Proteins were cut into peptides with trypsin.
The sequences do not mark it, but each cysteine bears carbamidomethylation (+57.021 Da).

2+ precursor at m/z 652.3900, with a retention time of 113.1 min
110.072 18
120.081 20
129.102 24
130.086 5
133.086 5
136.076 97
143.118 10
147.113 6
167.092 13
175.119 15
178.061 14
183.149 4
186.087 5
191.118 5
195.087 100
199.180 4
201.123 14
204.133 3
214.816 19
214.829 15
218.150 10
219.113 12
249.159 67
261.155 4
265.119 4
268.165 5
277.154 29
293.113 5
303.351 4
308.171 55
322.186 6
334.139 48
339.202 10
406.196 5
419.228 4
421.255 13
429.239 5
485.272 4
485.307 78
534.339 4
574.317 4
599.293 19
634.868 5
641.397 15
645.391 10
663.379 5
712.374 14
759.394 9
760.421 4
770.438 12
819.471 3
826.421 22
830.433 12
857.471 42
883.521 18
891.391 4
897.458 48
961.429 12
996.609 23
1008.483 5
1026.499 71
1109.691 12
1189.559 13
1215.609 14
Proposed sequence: GHILLEGVPGLAK
ID confidence: 80%
Other possibilities: GHILIEGVPGLAK, probability 20%
Explained peaks (top candidate): imm. H at 110.072; y1-H2O+ at 129.102; y1-NH3+ at 130.086; y1+ at 147.113; a2+ at 167.092; b2+ at 195.087; y2-NH3+ at 201.123; y2+ at 218.150; internal-PGL at 268.165; b3+ at 308.171; internal-PGLA at 339.202; b4+ at 421.255; y5+ at 485.307; b5+ at 534.339; y7+ at 641.397; b6+ at 663.379; y8+ at 770.438; b8+ at 819.471; y9+ at 883.521; y10+ at 996.609; y11+ at 1109.691